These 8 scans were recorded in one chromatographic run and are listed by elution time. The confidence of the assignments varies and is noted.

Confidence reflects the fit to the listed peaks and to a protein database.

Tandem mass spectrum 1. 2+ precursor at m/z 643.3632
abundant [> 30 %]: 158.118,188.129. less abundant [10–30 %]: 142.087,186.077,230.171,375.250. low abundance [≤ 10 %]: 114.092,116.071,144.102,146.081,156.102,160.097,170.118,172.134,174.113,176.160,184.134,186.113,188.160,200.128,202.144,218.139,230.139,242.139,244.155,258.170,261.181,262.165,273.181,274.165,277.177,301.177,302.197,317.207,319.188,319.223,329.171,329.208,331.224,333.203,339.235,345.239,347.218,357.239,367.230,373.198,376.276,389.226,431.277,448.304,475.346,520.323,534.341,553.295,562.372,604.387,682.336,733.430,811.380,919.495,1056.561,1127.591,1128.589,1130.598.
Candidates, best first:
1. (+229.16)-HGEEQ(+0.98)VK(+229.16) (confidence 70%)
Measured neutral mass: 1284.712 Da
What each peak is: 230.17: cleaved tag; 339.24: a1; 367.23: b1; 376.28: y1; 475.35: y2; 553.30: b3; 604.39: y3; 682.34: b4; 733.43: y4; 811.38: b5; 919.50: y6

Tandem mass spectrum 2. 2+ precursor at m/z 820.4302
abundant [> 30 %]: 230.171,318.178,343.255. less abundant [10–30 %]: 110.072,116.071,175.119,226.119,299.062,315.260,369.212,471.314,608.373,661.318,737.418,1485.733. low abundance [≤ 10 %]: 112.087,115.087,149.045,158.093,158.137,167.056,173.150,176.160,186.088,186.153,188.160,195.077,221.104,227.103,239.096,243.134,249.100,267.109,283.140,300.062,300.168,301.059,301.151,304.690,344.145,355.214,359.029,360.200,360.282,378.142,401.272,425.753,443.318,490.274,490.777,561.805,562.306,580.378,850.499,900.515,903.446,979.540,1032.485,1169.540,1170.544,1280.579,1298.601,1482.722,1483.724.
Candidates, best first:
1. (+229.16)-IQHELEE(+14.02)AEE(+14.02)R (confidence 40%)
2. (+229.16)-LQHELEE(+14.02)AEE(+14.02)R (confidence 40%)
3. (+229.16)-IQHELEEAE(+14.02)E(+14.02)R (confidence 5%)
Measured neutral mass: 1638.846 Da
What each peak is for the leading candidate: 110.07: H immonium; 112.09: R-NH3 immonium; 158.09: y1-NH3; 175.12: y1; 230.17: cleaved tag; 243.13: internal EL; 249.10: internal HE-H2O; 267.11: internal HE; 300.17: y2-H2O; 301.15: y2-NH3; 315.26: a1; 318.18: y2; 343.26: b1; 344.15: internal EE(+14.02)A; 425.75: b5++; 443.32: a2; 471.31: b2; 490.27: b6++; 561.81: b7++; 580.38: a3; 608.37: b3; 661.32: y5; 737.42: b4; 850.50: b5; 903.45: y7; 979.54: b6; 1032.49: y8; 1169.54: y9; 1170.54: y9 iso1; 1280.58: y10-NH3

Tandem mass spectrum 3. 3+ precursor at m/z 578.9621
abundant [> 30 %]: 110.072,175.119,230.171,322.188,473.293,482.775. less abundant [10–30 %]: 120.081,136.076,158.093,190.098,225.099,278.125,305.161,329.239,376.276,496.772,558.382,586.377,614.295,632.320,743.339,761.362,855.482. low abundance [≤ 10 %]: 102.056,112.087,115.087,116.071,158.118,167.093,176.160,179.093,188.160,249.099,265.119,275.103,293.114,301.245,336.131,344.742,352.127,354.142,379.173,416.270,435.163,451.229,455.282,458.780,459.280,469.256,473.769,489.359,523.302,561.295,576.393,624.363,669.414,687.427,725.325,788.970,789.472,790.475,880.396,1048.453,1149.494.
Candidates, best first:
1. (+229.16)-VSGLTE(-18.01)GHEYEFR (confidence 85%)
PTMs: a TMT 6/10/11-plex tag on the N-terminus and dehydration on E6
Intensity explained: 69%
Bond coverage: 11 of 12
Species: Mus musculus
Measured neutral mass: 1733.864 Da
Residues whose order the peaks leave open: E6-G7
What each peak is: 102.06: E immonium; 110.07: H immonium; 112.09: R-NH3 immonium; 120.08: F immonium; 136.08: Y immonium; 158.09: y1-NH3; 175.12: y1; 230.17: cleaved tag; 265.12: internal EY-CO; 275.10: internal EY-H2O; 293.11: internal EY; 301.25: a1; 305.16: y2-NH3; 322.19: y2; 329.24: b1; 416.27: b2; 435.16: internal E(-18.01)GHE; 451.23: y3; 455.28: b3-H2O; 473.29: b3; 496.77: b8++; 558.38: a4; 561.30: b9++; 586.38: b4; 614.30: y4; 669.41: b5-H2O; 687.43: b5; 725.33: y5-H2O; 743.34: y5; 855.48: b7; 880.40: y6; 1048.45: y8; 1149.49: y9

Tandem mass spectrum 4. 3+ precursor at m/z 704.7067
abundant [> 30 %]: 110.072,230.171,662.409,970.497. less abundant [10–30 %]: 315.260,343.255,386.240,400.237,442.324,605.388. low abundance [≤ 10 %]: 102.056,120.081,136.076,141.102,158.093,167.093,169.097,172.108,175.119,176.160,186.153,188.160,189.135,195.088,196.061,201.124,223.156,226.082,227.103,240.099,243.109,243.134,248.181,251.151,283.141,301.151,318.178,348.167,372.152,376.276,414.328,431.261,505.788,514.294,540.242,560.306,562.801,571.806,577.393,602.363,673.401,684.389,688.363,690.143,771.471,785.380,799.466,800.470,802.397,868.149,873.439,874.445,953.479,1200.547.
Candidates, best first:
1. (+229.16)-IVYGHLDDPANQEIE(+14.02)R (confidence 90%)
PTMs: a TMT 6/10/11-plex tag on the N-terminus and methylation on E15
Intensity explained: 85%
Bond coverage: 14 of 15
Species: Mus musculus
Measured neutral mass: 2111.098 Da
Residues whose order the peaks leave open: A10-N11
What each peak is: 102.06: E immonium; 110.07: H immonium; 136.08: Y immonium; 141.10: internal PA-CO; 158.09: y1-NH3; 167.09: internal GH-CO; 169.10: internal PA; 175.12: y1; 195.09: internal GH; 223.16: internal HL-CO; 230.17: cleaved tag; 243.11: internal NQ; 243.13: internal EI; 251.15: internal HL; 283.14: internal PAN; 301.15: y2-NH3; 315.26: a1; 318.18: y2; 343.26: b1; 372.15: internal NQE; 400.24: b5++; 414.33: a2; 431.26: y3; 442.32: b2; 514.29: b7++; 540.24: internal PANQE; 560.31: y4; 562.80: b8-H2O++; 571.81: b8++; 577.39: a3; 605.39: b3; 662.41: b4; 688.36: y5; 771.47: a5; 785.38: y6-NH3; 799.47: b5; 800.47: b5 iso1; 873.44: y7; 874.45: y7 iso1; 953.48: y8-NH3; 970.50: y8; 1200.55: y10

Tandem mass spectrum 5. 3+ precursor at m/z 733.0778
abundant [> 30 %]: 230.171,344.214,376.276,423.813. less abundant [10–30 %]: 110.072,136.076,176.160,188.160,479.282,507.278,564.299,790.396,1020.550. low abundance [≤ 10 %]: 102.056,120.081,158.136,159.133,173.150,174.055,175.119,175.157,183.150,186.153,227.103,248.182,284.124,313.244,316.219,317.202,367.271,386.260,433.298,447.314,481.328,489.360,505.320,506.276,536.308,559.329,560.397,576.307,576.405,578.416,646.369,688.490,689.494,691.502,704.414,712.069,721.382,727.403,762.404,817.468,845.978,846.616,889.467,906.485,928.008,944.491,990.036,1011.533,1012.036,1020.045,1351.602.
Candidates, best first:
1. (+229.16)-NYGPEVW(+31.99)EDIK(+229.16)K(+229.16) (confidence 85%)
PTMs: a TMT 6/10/11-plex tag on the N-terminus, dioxidation on W7, a TMT 6/10/11-plex tag on K11 and a TMT 6/10/11-plex tag on K12
Intensity explained: 64%
Bond coverage: 9 of 11
Species: Mus musculus
Measured neutral mass: 2196.212 Da
Residues whose order the peaks leave open: P4-E5, W7-E8
What each peak is: 102.06: E immonium; 136.08: Y immonium; 227.10: internal PE; 230.17: cleaved tag; 284.12: internal GPE; 316.22: a1; 344.21: b1; 367.27: y2++; 376.28: y1; 423.81: y3++; 479.28: a2; 481.33: y4++; 507.28: b2; 536.31: a3; 564.30: b3; 646.37: y6-NH3++; 704.41: y7++; 727.40: precursor-NH3+++; 762.40: a5; 790.40: b5; 817.47: y9++; 845.98: y10++; 846.62: y3; 889.47: b6; 1351.60: b9

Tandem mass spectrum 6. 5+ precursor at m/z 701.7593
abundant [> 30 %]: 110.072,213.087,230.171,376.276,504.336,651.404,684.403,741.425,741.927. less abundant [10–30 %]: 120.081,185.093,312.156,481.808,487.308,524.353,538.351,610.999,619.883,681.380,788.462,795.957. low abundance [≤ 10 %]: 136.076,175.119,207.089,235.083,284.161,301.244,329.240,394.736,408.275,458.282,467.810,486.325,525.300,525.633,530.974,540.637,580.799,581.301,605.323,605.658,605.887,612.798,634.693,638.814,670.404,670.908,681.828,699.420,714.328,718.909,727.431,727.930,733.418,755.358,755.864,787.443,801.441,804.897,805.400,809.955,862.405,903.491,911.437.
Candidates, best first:
1. (+229.16)-VEK(+229.16)FIYENHPDVFSDSSM(+15.99)DHFQK(+229.16) via the M+2 peak (confidence 95%)
PTMs: a TMT 6/10/11-plex tag on the N-terminus, a TMT 6/10/11-plex tag on K3, oxidation on M18 and a TMT 6/10/11-plex tag on K23
Intensity explained: 78%
Bond coverage: 16 of 22
Species: Mus musculus
Measured neutral mass: 3503.760 Da (M+2 peak)
Residues whose order the peaks leave open: P10-D11, V12-D15, S16-M18
What each peak is: 110.07: H immonium; 120.08: F immonium; 136.08: Y immonium; 185.09: internal PD-CO; 213.09: internal PD; 230.17: cleaved tag; 301.24: a1; 312.16: internal PDV; 329.24: b1; 376.28: y1; 394.74: y4++; 408.28: b3++; 458.28: b2; 481.81: b4++; 486.33: y2-H2O; 487.31: y2-NH3; 504.34: y2; 538.35: b5++; 580.80: y8-CH4SO++; 581.30: y8-CH4SO++ iso1; 611.00: b11+++; 612.80: y8++; 619.88: b6++; 651.40: y3; 684.40: b7++; 741.43: b8++; 741.93: b8++ iso1; 788.46: y4; 801.44: b9-NH3++; 809.96: b9++; 903.49: y5

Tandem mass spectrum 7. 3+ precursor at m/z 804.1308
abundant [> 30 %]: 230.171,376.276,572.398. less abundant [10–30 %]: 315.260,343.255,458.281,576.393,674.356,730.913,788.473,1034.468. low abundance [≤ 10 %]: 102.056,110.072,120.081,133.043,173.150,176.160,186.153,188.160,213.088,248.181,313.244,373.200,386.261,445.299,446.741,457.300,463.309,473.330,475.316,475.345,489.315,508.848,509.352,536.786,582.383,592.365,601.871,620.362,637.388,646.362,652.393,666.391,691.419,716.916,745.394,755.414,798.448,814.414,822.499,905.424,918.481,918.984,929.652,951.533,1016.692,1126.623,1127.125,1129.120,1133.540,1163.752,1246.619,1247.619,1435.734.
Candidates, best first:
1. (+229.16)-LDSEAC(+57.02)EVLFSK(+229.16)PVK(+229.16) via the M+1 peak (confidence 99%)
PTMs: a TMT 6/10/11-plex tag on the N-terminus, carbamidomethylation on C6, a TMT 6/10/11-plex tag on K12 and a TMT 6/10/11-plex tag on K15
Intensity explained: 60%
Bond coverage: 13 of 14
Species: Mus musculus
Measured neutral mass: 2409.371 Da (M+1 peak)
Residues whose order the peaks leave open: S3-E4
What each peak is: 102.06: E immonium; 120.08: F immonium; 133.04: C(cam) immonium; 230.17: cleaved tag; 315.26: a1; 343.26: b1; 376.28: y1; 458.28: b2; 475.35: y2; 508.85: y5++; 509.35: y5++ iso1; 572.40: y3; 582.38: y6++; 592.37: internal FSK(+229.16); 646.36: a4; 674.36: b4; 745.39: b5; 905.42: b6; 929.65: y4; 1016.69: y5; 1034.47: b7; 1133.54: b8; 1163.75: y6; 1246.62: b9; 1247.62: b9 iso1

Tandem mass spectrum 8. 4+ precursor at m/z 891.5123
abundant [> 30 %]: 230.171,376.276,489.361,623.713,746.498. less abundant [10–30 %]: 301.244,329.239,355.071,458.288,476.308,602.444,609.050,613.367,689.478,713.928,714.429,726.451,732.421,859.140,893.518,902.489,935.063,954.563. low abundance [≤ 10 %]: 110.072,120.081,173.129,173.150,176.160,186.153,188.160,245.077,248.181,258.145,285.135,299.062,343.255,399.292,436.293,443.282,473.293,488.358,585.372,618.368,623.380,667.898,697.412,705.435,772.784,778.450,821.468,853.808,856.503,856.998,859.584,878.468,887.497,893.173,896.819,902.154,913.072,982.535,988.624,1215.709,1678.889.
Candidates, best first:
1. (+229.16)-VFHILDK(+229.16)DK(+229.16)SGFIE(+14.02)EDELGSILK(+229.16) (confidence 35%)
2. (+229.16)-VFHILDK(+229.16)DK(+229.16)SGFIEE(+14.02)DELGSILK(+229.16) (confidence 35%)
3. (+229.16)-VFHILDK(+229.16)DK(+229.16)SGFIEED(+14.02)ELGSILK(+229.16) (confidence 5%)
These differ only in where the modification sits.
Measured neutral mass: 3562.020 Da
What each peak is for the leading candidate: 110.07: H immonium; 120.08: F immonium; 230.17: cleaved tag; 245.08: internal ED; 258.15: internal LGS; 285.14: internal FH; 301.24: a1; 329.24: b1; 376.28: y1; 473.29: internal DK(+229.16); 476.31: b2; 489.36: y2; 585.37: a3; 602.44: y3; 613.37: b3; 689.48: y4; 713.93: b8++; 714.43: b8++ iso1; 726.45: b4; 746.50: y5; 859.58: y6; 954.56: b6; 988.62: y7

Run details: The sample was sourced from Mus musculus. Conditions of this sample: strain: C57BL/6 background; material: tibialis anterior muscle; health: mixed: healthy and Duchenne muscular dystrophy models; time: 80 weeks of age; multiplexed genotypes: wild type, mdx, mdx52 (3 mice each); fraction: IEF fraction 66. Peptides were produced with trypsin as the protease. Fragmentation by HCD; spectra measured on Q Exactive.